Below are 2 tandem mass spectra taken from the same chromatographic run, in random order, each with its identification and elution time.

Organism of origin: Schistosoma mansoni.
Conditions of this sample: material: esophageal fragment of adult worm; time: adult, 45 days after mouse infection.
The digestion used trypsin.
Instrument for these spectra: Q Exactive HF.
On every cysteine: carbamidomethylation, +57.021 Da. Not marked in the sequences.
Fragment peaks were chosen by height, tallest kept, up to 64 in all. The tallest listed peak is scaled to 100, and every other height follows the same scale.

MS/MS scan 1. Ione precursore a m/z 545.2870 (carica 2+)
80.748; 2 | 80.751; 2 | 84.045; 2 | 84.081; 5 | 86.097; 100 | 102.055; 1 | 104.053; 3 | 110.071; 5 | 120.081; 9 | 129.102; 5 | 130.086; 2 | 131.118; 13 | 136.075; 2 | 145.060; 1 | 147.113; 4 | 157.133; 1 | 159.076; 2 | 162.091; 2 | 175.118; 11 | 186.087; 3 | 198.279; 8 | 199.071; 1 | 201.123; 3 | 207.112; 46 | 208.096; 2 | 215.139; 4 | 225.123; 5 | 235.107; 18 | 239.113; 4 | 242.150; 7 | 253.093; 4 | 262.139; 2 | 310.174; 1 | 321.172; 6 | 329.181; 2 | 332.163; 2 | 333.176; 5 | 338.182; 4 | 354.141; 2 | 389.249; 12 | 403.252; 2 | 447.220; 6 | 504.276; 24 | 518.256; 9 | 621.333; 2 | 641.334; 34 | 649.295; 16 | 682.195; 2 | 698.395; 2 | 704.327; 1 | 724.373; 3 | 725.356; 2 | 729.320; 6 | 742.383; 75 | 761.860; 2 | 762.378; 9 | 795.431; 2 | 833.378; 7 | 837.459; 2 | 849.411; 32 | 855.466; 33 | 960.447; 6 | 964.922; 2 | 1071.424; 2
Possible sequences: {"SFITHDTIR": "99%"}
Peak labels: immonium L/I (86.097), immonium H (110.071), immonium F (120.081), y1 (175.118), a2 (207.112), int(IT) (215.139), b2 (235.107), int(TH) (239.113), int(HD) (253.093), y5^2+ (321.172), int(THD) (354.141), y3 (389.249), y4 (504.276), y5 (641.334), y6-H2O (724.373), y6-NH3 (725.356), y6 (742.383), y7-H2O (837.459), y7 (855.466)
Eluted at 33.3 min

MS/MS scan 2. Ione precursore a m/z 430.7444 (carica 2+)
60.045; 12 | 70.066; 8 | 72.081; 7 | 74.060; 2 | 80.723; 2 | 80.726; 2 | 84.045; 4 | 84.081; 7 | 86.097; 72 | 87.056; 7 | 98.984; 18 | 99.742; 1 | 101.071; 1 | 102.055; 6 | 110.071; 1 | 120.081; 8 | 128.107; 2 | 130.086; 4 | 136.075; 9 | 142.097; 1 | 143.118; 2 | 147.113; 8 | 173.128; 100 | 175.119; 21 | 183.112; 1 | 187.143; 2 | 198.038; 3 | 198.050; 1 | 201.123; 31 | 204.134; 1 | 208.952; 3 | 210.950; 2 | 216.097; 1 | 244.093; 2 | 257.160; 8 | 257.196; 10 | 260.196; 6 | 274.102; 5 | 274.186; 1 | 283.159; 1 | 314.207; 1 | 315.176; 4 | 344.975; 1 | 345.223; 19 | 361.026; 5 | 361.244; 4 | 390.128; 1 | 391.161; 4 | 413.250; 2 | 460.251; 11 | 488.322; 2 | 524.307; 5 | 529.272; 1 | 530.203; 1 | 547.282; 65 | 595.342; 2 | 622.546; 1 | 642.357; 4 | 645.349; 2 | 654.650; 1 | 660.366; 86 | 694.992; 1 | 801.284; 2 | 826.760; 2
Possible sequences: {"SLLSDAVR": "99%"}
Peak labels: a1 (60.045), immonium V (72.081), immonium L/I (86.097), a2 (173.128), y1 (175.119), b2-H2O (183.112), b2 (201.123), y2-NH3 (257.160), int(SDA) (274.102), y2 (274.186), b3 (314.207), y3 (345.223), y4 (460.251), y5-H2O (529.272), y5 (547.282), y6-H2O (642.357), y6 (660.366)
Probably co-isolated: NEFESSAYTLK (3+), giving y1 (147.113), b2 (244.093), y2 (260.196), y3 (361.244), b3 (391.161), y4 (524.307), y5 (595.342)
Eluted at 43.0 min